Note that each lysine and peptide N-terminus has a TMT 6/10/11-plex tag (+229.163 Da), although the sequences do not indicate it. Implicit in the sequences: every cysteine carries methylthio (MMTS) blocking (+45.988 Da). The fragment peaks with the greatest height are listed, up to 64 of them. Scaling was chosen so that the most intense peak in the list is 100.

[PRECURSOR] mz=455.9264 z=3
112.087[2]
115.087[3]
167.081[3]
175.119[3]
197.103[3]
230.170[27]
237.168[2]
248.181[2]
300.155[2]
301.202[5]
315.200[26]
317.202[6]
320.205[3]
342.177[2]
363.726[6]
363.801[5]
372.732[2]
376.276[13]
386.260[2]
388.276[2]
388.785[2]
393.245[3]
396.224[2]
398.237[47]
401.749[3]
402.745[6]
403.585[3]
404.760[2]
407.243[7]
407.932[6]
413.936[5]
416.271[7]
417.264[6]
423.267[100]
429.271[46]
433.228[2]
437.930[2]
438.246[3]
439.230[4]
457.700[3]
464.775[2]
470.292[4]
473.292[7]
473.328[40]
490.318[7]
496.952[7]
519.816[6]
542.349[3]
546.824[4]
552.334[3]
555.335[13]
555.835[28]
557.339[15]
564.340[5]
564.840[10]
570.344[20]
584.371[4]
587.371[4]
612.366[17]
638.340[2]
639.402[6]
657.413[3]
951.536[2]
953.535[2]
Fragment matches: 376.28 is y1, 473.33 is y2, 237.17 is y2++, 317.20 is b1, 416.27 is b2, 473.29 is b3, 315.20 is b4++, 363.73 is b5++, 542.35 is y3-H3PO4, 639.40 is y4-H3PO4, 320.21 is y4-H3PO4++, 612.37 is b4-NH3, 398.24 is b6-H3PO4++, 388.28 is a2, 423.27 is p-H3PO4+++, 112.09 is imm R-NH3, 230.17 is intact tag
Peptide call: SVGRPS[Phospho]PK - 99%
Modified residues: phosphorylation on S6
Monoisotopic mass: 1364.7583 Da
Precursor error: -0.7 ppm
Matched intensity: 53%
Bonds covered: 7 of 7
Organism: Mus musculus
Order taken from the database: none

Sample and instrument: The sample was obtained from Mus musculus. Conditions of this sample: strain: C57BL/6J; material: quadriceps muscle; extract: TiO2 phosphopeptide enrichment (acetyl-lysine flow-through); sex: male; mixed groups: young, aged, aged + Corylin, pooled reference. Digestion protease: trypsin. Source instrument: Orbitrap Fusion Lumos.